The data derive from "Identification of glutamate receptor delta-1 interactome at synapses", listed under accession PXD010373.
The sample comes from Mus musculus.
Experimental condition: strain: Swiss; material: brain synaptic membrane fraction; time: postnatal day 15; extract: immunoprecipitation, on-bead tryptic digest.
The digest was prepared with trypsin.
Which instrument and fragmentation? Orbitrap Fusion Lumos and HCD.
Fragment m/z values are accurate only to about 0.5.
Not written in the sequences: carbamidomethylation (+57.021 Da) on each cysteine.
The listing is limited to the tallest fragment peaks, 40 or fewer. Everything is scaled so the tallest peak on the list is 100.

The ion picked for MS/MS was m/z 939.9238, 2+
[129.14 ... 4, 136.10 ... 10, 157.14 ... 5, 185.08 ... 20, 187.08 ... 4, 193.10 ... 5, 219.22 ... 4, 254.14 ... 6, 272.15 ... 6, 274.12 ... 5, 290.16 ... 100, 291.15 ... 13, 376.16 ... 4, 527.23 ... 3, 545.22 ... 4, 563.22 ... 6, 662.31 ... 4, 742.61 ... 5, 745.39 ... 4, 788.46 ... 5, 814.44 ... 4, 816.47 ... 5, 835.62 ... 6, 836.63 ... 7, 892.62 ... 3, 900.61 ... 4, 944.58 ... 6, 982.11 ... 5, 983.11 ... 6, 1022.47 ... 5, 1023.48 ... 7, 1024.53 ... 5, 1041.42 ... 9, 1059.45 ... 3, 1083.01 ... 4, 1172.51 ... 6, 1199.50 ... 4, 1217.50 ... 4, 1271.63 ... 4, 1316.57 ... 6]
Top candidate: IAAMASAEAQDSAVSGEPSS (confident)
Calculated mass: 1877.8313 Da | Precursor mass error: +0.9 ppm | Explained intensity: 59% | Bonds covered: 9 of 19 | Protein: Large ribosomal subunit protein mL64 (Gadd45gip1, Q9CR59) | Location: 203-222
Annotation:
193.10 → y2
290.16 → y3
563.22 → y6
662.31 → y7
185.08 → b2
745.39 → b8
816.47 → b9
944.58 → b10
1059.45 → b11
1217.50 → b13
272.15 → y3-H2O
527.23 → b6-H2O
1041.42 → b11-H2O
1199.50 → b13-H2O
157.14 → a2
788.46 → a9